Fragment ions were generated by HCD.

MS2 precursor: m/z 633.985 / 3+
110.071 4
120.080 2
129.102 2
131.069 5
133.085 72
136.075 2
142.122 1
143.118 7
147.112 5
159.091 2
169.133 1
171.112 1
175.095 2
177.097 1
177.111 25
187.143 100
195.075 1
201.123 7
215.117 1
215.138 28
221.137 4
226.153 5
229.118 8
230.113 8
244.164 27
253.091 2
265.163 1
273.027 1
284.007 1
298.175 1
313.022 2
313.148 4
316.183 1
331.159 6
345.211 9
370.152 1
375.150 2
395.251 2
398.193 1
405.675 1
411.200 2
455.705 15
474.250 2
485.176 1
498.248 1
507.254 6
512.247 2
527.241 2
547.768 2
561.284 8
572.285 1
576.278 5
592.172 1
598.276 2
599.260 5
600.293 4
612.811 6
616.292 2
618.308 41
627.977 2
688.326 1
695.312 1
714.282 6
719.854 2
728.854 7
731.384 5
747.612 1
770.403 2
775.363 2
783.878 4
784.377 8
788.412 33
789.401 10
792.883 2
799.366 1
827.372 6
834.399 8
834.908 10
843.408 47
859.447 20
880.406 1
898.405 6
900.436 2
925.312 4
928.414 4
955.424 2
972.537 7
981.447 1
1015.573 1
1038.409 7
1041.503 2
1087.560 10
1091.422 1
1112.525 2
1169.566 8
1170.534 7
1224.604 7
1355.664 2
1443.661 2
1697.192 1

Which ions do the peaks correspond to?
H immonium 110.071, y1-H2O 129.102, internal-GL-CO 143.118, y1 147.112, internal-GL 171.112, a2 187.143, b2 215.138, y2-H2O 226.153, y4-NH3++ 229.118, internal-TQ 230.113, y2 244.164, internal-HD 253.091, b3-H2O 298.175, internal-TQT-H2O 313.148, b3 316.183, internal-TQT 331.159, y3 345.211, internal-TMH 370.152, internal-GSET 375.150, b7-H2O++ 398.193, b8-H2O++ 455.705, y4 474.250, internal-TMHD 485.176, b9-H2O++ 512.247, b10-H2O++ 547.768, y5 561.284, b11-H2O++ 576.278, y6-H2O 600.293, y12++ 612.811, y6 618.308, precursor-H2O+++ 627.977, y14-H2O++ 719.854, y14++ 728.854, y7 731.384, y8-H2O 770.403, y15-H2O++ 783.878, y15-NH3++ 784.377, y8 788.412, y15++ 792.883, y16-H2O++ 834.399, y16-H2O++ M+1 834.908, y16++ 843.408, y9 859.447, b8 928.414, y10 972.537, b9 1041.503, y11 1087.560, b10 1112.525, b11 1169.566, y12 1224.604, y13 1355.664

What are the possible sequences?
* TLTQTMHDLAGLGSETPK (prob. 99%)

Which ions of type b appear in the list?
b2, b3, b8, b9, b10 and b11.